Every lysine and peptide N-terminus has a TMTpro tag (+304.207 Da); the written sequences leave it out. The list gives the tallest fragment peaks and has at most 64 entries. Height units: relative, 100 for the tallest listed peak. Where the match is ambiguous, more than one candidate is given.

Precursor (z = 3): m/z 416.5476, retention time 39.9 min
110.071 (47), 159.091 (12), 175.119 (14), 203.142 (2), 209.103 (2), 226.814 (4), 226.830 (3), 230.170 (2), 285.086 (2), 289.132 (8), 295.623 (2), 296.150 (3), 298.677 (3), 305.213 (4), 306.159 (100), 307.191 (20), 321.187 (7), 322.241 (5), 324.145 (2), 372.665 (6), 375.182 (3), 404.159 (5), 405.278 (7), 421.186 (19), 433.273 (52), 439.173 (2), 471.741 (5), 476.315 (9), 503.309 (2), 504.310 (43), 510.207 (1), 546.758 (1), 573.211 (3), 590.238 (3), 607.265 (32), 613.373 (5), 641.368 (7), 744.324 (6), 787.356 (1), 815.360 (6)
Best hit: QAHWN(deam)MR, probability 99%
Mods: deamidation on N5
Precursor mass error: +0.6 ppm
Explained intensity: 89%
Bonds covered: 6 of 6
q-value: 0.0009
Observed mass: 1246.621 Da
Residues whose order the peaks leave open: none
Fragment assignments: 175.119: y1; 306.159: y2; 421.186: y3; 607.265: y4; 744.324: y5; 372.665: y5^2+; 815.360: y6; 433.273: b1; 504.310: b2; 641.368: b3; 321.187: b3^2+; 471.741: b5^2+; 289.132: y2-NH3; 404.159: y3-NH3; 590.238: y4-NH3; 295.623: y4-NH3^2+; 405.278: a1; 476.315: a2; 613.373: a3; 209.103: AH internal; 296.150: HW-CO internal; 324.145: HW internal; 439.173: HWN(deam) internal; 510.207: AHWN(deam) internal; 110.071: immonium H; 159.091: immonium W; 305.213: whole tag

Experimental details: The protease used was trypsin. Acquired on Orbitrap Fusion Lumos.